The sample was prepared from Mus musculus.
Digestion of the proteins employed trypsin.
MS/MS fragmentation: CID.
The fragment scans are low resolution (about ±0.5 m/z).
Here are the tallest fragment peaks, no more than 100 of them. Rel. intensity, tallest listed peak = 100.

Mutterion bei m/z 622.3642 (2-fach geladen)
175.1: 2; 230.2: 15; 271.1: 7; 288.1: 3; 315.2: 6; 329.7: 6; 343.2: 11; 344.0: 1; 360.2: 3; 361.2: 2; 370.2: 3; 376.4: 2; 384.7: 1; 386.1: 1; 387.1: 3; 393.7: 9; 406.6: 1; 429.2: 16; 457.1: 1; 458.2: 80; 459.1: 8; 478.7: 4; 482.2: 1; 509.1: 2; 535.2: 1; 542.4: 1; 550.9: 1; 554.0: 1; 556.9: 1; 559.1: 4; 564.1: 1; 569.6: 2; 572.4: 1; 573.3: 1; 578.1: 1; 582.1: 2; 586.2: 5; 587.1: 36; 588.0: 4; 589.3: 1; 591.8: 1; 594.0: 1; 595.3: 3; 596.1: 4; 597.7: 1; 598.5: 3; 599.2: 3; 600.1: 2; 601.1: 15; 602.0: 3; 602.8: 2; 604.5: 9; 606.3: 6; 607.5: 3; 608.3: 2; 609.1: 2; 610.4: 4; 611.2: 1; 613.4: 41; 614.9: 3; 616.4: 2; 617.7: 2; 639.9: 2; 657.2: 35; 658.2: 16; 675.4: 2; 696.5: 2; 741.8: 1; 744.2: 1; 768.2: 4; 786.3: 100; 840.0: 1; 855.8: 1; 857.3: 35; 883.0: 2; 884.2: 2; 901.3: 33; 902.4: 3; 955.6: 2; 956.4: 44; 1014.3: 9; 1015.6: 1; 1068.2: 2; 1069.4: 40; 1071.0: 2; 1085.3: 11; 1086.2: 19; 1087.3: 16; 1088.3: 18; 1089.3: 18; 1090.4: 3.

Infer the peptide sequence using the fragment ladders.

Converting the precursor at m/z 622.3642 (2+) to neutral mass gives 1242.714 Da.

y ladder, starting at 19.018 for water plus a proton, read from the C-terminus:
y2 288.1: +269.1 = a gap that may be L/I + R (this step gives no order)
y3 387.1: +99.0 = V
y5 586.2: +199.1 = a gap that may be A + Q (this step gives no order)
y6 657.2: +71.0 = A
y7 786.3: +129.1 = E
y8 901.3: +115.0 = D
Last y -> MH+ (whole peptide): 342.4 = L/I with the terminal +229.16

Start at 1.007 (a proton) and follow the b series from the N-terminus:
b1 343.2: +342.2 = L/I with the terminal +229.16
b3 587.1: +243.9 = a gap that may be D + E, or F + P, or L/I + M, or M(+15.99) + P (this step gives no order)
b(n) 857.3: +270.2 = a gap that may be N + R (this step gives no order)
b(n) 956.4: +99.1 = V
b(n) 1069.4: +113.0 = L/I
From the end of the b ladder to the whole peptide (MH+, less water): 156.3 = R

These singly charged ions give only part of the sequence: [TMT6plex]-LDEA[gap 199.1]VLR. L is written for L/I.

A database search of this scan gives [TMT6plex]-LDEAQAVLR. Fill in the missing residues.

- QA: calculated 199.096, observed 199.1
Its calculated mass is 1242.713 Da, and the precursor gives 1242.714.

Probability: 99%
Matched peaks: 271.1 -> y2-NH3 | 288.1 -> y2 | 315.2 -> a1 | 343.2 -> b1 | 370.2 -> y3-NH3 | 387.1 -> y3 | 393.7 -> y7^2+ | 458.2 -> y4 or b2 | 559.1 -> a3 | 586.2 -> y5 | 587.1 -> b3 | 588.0 -> b3 M+1 | 613.4 -> precursor-H2O^2+ | 657.2 -> y6 | 786.3 -> y7 | 857.3 -> b6 | 901.3 -> y8 | 902.4 -> y8 M+1 | 956.4 -> b7 | 1069.4 -> b8